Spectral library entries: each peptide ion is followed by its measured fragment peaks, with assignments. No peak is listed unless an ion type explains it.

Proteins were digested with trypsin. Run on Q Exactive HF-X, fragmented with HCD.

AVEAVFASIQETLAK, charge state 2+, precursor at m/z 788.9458
1. 102.057/4 = imm(E)
2. 120.083/9 = imm(F)
3. 129.104/4 = y1-H2O
4. 143.120/45 = a2
5. 147.115/7 = y1
6. 171.115/64 = b2
7. 173.095/4 = internal-EA-CO
8. 201.090/17 = internal-EA
9. 218.153/8 = y2
10. 229.122/5 = internal-VE
11. 242.153/5 = internal-IQ
12. 282.148/9 = b3-H2O
13. 300.160/64 = b3
14. 318.186/6 = internal-AVF
15. 331.238/7 = y3
16. 343.203/7 = a4
17. 353.186/6 = b4-H2O
18. 371.197/100 = b4
19. 389.225/4 = internal-AVFA
20. 432.288/12 = y4
21. 442.276/13 = a5
22. 470.268/26 = b5
23. 561.333/9 = y5
24. 617.337/7 = b6
25. 672.359/5 = y6-NH3
26. 689.393/16 = y6
27. 802.478/11 = y7
28. 889.511/43 = y8
29. 942.540/4 = y9-H2O
30. 960.549/49 = y9
31. 1089.611/4 = y10-H2O
32. 1107.620/100 = y10
33. 1206.692/24 = y11
34. 1277.729/14 = y12
35. 1406.764/7 = y13
Conf.: 99%

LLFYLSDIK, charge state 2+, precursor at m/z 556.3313
1. 120.083/33 = imm(F)
2. 129.104/8 = y1-H2O
3. 130.088/3 = y1-NH3
4. 136.078/15 = imm(Y)
5. 147.115/11 = y1
6. 199.183/100 = a2
7. 201.126/2 = internal-LS
8. 227.179/47 = b2
9. 233.168/5 = internal-LF-CO
10. 242.190/2 = y2-H2O
11. 249.163/2 = internal-YL-CO
12. 260.201/22 = y2
13. 261.164/3 = internal-LF
14. 277.159/3 = internal-YL
15. 283.148/23 = internal-FY-CO
16. 311.143/15 = internal-FY
17. 316.154/6 = internal-LSD
18. 374.250/5 = b3
19. 375.228/5 = y3
20. 424.228/6 = internal-LFY
21. 429.240/2 = internal-LSDI
22. 443.241/2 = y7++
23. 462.263/17 = y4
24. 479.220/6 = internal-YLSD
25. 537.313/2 = b4
26. 575.348/25 = y5
27. 738.413/29 = y6
28. 867.471/2 = y7-H2O
29. 885.484/70 = y7
30. 998.571/10 = y8
Conf.: 99%

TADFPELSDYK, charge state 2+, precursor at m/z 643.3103
1. 102.057/1 = imm(E)
2. 120.083/14 = imm(F)
3. 129.104/5 = y1-H2O
4. 130.088/2 = y1-NH3
5. 136.078/2 = imm(Y)
6. 145.099/78 = a2
7. 147.115/5 = y1
8. 155.084/2 = b2-H2O
9. 173.095/58 = b2
10. 187.074/2 = internal-AD
11. 199.111/2 = internal-PE-CO
12. 227.106/10 = internal-PE
13. 235.111/17 = internal-DF-CO
14. 245.132/1 = internal-FP
15. 263.106/2 = internal-DF
16. 270.112/5 = b3-H2O
17. 288.123/100 = b3
18. 292.171/1 = y2-H2O
19. 310.181/21 = y2
20. 340.191/7 = internal-PEL
21. 374.177/1 = internal-FPE
22. 407.198/13 = y3-H2O
23. 417.185/2 = b4-H2O
24. 425.209/6 = y3
25. 426.217/17 = y7++
26. 435.194/4 = b4
27. 489.201/1 = internal-DFPE
28. 499.754/4 = y8++
29. 512.242/14 = y4
30. 542.253/21 = internal-PELSD
31. 625.329/13 = y5
32. 705.318/4 = internal-PELSDY
33. 736.364/2 = y6-H2O
34. 754.372/8 = y6
35. 833.419/4 = y7-H2O
36. 851.427/93 = y7
37. 980.488/2 = y8-H2O
38. 998.497/17 = y8
39. 1095.512/2 = y9-H2O
40. 1113.526/32 = y9
41. 1184.565/2 = y10
Conf.: 99%